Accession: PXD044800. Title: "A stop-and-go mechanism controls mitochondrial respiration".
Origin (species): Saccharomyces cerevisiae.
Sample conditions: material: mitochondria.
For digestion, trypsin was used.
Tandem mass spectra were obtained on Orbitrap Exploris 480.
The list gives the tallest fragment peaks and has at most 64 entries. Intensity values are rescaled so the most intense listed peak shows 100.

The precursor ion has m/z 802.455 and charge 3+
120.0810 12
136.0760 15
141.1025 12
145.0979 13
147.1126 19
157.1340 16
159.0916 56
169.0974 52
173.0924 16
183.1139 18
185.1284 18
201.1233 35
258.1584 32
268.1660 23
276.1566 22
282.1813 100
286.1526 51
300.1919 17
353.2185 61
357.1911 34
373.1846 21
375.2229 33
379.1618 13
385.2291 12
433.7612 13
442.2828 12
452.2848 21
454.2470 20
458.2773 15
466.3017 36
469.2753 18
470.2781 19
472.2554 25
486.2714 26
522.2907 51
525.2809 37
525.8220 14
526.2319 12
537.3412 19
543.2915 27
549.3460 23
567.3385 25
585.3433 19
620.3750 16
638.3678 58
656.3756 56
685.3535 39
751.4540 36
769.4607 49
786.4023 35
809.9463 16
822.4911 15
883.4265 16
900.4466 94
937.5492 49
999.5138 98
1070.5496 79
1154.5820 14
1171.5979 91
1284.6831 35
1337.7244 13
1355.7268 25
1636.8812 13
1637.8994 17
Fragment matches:
147.11 y1
276.16 y2
375.22 y3
522.29 y4
685.35 y5
786.40 y6
900.45 y7
999.51 y8
1070.55 y9
1171.60 y10
1284.68 y11
1355.73 y12
1636.88 y15
201.12 b2
300.19 b3
486.27 b4
585.34 b5
656.38 b6
769.46 b7
937.55 b9
883.43 y7-NH3
1154.58 y10-NH3
809.95 y15-H2O(2+)
183.11 b2-H2O
282.18 b3-H2O
638.37 b6-H2O
751.45 b7-H2O
458.28 a4
141.10 PA-CO internal
145.10 TA-CO internal
157.13 AL-CO internal
169.10 PA internal
173.09 TA internal
185.13 AL internal
258.16 VW-CO internal
286.15 VW internal
353.22 ALPA internal
357.19 WVA internal
373.18 SVW internal
379.16 NTY internal
466.30 PAIAL internal
470.28 WVAL internal
472.26 SVWV internal
526.23 NTYF internal
120.08 immonium F
136.08 immonium Y
159.09 immonium W
Suggested sequence: ISVWVALPAIALTAVNTYFVEK
Chance of being right: 0.99
Alternatives: nothing close
Modifications: none
Backbone bonds with an ion: 19 of 21
Organism: Saccharomyces cerevisiae
Neutral mass: 2404.343 Da
Order not fixed by the main ion series: I1-S2, P8-A9